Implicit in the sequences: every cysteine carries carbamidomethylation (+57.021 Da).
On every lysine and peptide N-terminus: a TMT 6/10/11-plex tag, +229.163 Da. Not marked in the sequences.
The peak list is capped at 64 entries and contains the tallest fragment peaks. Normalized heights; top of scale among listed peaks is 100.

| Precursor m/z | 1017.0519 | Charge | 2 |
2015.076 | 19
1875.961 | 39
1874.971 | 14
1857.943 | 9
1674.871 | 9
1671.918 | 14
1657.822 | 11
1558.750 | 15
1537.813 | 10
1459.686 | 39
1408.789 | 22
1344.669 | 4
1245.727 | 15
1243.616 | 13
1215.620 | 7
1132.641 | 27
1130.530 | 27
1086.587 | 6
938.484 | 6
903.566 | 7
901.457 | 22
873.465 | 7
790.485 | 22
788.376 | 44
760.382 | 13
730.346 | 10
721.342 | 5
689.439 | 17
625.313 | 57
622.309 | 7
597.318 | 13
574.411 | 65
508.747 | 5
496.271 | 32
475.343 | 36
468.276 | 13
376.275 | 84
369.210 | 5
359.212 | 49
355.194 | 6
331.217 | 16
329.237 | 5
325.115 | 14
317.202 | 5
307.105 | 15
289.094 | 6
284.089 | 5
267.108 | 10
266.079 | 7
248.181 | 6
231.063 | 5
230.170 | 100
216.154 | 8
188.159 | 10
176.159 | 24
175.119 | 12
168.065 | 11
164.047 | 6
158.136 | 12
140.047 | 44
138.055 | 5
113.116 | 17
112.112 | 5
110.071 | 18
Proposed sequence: EHEYIDNLTDVVK (0.99)
Mods: only the fixed ones
Monoisotopic mass: 2032.0883 Da
Error: +0.5 ppm
Explained intensity: 70%
Neutral mass: 2032.089 Da
Order taken from the database: none
Fragment matches: 110.071 = imm H, 230.170 = cleaved tag, 267.108 = HE internal, 331.217 = a1, 359.212 = b1, 376.275 = y1, 468.276 = a2, 475.343 = y2, 496.271 = b2, 508.747 = b6 2+, 574.411 = y3, 597.318 = a3, 622.309 = b8 2+, 625.313 = b3, 689.439 = y4, 721.342 = b10-H2O 2+, 730.346 = b10 2+, 760.382 = a4, 788.376 = b4, 790.485 = y5, 873.465 = a5, 901.457 = b5, 903.566 = y6, 1130.530 = b7, 1132.641 = y8, 1215.620 = a8, 1243.616 = b8, 1245.727 = y9, 1344.669 = b9, 1408.789 = y10, 1459.686 = b10, 1558.750 = b11, 1657.822 = b12

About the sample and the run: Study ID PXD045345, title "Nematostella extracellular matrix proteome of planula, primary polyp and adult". Biological source: Nematostella vectensis. Sample details: material: decellularized mesoglea (extracellular matrix). The proteins had been digested by trypsin. MS used: Q Exactive.